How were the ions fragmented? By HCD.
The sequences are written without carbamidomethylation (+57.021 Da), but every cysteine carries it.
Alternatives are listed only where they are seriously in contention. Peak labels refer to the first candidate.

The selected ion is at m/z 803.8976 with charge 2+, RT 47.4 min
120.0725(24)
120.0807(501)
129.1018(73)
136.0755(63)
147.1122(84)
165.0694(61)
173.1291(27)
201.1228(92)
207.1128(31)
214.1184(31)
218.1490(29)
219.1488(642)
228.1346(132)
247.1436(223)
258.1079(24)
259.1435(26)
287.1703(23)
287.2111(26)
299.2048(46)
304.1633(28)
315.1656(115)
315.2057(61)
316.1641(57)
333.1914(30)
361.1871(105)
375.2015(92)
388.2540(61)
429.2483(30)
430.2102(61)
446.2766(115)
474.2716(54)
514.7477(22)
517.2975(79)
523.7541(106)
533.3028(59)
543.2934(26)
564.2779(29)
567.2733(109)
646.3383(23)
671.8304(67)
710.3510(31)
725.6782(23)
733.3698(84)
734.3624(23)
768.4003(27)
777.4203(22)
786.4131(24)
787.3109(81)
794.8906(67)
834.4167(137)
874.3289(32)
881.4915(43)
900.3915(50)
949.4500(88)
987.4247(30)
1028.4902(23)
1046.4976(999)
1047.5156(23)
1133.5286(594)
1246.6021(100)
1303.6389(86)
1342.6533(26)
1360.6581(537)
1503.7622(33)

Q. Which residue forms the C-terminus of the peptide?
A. K, that is, lysine.

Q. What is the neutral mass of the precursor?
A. 1605.781 Da, which is the difference m/z − 1.00728 multiplied by 2.

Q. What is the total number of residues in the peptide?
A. Residue count: 15.

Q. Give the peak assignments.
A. 147.1122 -> y1 +K | 388.2540 -> y3 +QI | 517.2975 -> y4 +E | 646.3383 -> y5 +E | 733.3698 -> y6 +S | 834.4167 -> y7 +T | 949.4500 -> y8 +D | 1046.4976 -> y9 +P | 523.7541 -> y9(2+) | 1133.5286 -> y10 +S | 567.2733 -> y10(2+) | 1246.6021 -> y11 +L | 1303.6389 -> y12 +G | 1360.6581 -> y13 +G | 247.1436 -> b2 +FV | 304.1633 -> b3 +G | 361.1871 -> b4 +G | 474.2716 -> b5 +L | 129.1018 -> y1-18 | 1028.4902 -> y9-18 | 514.7477 -> y9-18(2+) | 1342.6533 -> y13-18 | 671.8304 -> y13-18(2+) | 543.2934 -> b6-18 | 219.1488 -> a2 | 333.1914 -> a4 | 446.2766 -> a5 | 794.8906 -> precursor-18(2+) | 173.1291 -> LS-28 internal | 201.1228 -> LS internal | 214.1184 -> VGG internal | 228.1346 -> GGL internal | 258.1079 -> EQ internal | 315.1656 -> GGLS internal | 120.0807 -> imm. F

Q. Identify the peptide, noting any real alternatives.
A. FVGGLSPDTSEEQIK
Confidence: 0.99

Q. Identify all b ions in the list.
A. b2, b3, b4 and b5.

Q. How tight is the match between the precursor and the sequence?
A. Calculated m/z: 803.9016; error: -5.0 ppm.

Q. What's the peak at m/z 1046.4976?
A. For m/z 1046.4976, the assignment is y9: the last 9 residues (PDTSEEQIK), charge 1+.

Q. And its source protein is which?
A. Heterogeneous nuclear ribonucleoprotein D-like (HNRNPDL, O14979), residues 236 to 250.